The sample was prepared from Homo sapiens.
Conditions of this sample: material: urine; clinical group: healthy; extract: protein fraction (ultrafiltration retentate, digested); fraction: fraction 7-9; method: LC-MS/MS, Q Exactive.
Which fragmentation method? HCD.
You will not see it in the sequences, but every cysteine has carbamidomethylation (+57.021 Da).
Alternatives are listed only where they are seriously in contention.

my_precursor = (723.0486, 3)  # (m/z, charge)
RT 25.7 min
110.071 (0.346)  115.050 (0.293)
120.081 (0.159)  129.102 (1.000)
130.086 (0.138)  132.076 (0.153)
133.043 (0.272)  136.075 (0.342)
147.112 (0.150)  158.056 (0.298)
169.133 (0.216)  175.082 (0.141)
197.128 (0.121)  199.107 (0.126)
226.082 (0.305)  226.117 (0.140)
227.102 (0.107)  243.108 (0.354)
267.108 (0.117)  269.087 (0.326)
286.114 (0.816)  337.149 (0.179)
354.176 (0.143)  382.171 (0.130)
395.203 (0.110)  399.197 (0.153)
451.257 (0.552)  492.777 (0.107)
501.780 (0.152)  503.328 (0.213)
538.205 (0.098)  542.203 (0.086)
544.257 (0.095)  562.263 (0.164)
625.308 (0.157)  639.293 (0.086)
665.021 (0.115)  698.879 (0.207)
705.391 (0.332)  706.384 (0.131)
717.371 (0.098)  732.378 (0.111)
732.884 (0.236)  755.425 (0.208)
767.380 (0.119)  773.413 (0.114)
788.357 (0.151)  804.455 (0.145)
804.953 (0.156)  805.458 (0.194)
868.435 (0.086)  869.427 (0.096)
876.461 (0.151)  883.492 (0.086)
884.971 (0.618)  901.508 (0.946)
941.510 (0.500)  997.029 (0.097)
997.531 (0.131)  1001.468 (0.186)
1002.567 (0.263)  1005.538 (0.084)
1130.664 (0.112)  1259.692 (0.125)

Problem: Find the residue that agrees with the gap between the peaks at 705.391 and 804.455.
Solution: Difference 99.064, in line with valine (V) (residue mass 99.068).

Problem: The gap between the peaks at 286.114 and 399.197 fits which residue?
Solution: The step is 113.083; leucine or isoleucine (L/I) has residue mass 113.084 and matches it.

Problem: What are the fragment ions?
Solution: 110.071 (H immonium) | 129.102 (y1-18) | 130.086 (y1-17) | 133.043 (C(cam) immonium) | 147.112 (y1) | 158.056 (b1) | 169.133 (internal PV-28) | 197.128 (internal PV) | 199.107 (internal TP) | 267.108 (internal HE) | 269.087 (b2-17) | 286.114 (b2) | 382.171 (b3-17) | 395.203 (internal HEK) | 399.197 (b3) | 451.257 (y8(2+)) | 492.777 (y9-18(2+)) | 501.780 (y9(2+)) | 503.328 (y4) | 542.203 (b4-17) | 625.308 (b10-17(2+)) | 698.879 (y12(2+)) | 705.391 (y6) | 717.371 (parent-17(3+)) | 755.425 (y13(2+)) | 804.455 (y7) | 804.953 (y14(2+)) | 805.458 (y14(2+) 13C) | 876.461 (y15-17(2+)) | 883.492 (y8-18) | 884.971 (y15(2+)) | 901.508 (y8) | 941.510 (y16(2+)) | 997.029 (y17-17(2+)) | 997.531 (y17-17(2+) 13C) | 1005.538 (y17(2+)) | 1259.692 (y11)

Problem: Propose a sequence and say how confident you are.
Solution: [Carbamyl]-NQLCVLHEKTPVSDRVTK
Confidence: 99%

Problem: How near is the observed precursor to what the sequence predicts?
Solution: From the calculated m/z, 723.0478, an error of +1.1 ppm follows.

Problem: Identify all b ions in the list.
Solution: b1, b2 and b3.

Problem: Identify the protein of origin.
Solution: Albumin (ALB, P02768), residues 482 to 499.

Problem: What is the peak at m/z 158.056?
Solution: The peak at m/z 158.056 comes from b1, that is, the first residue (N), charge 1+.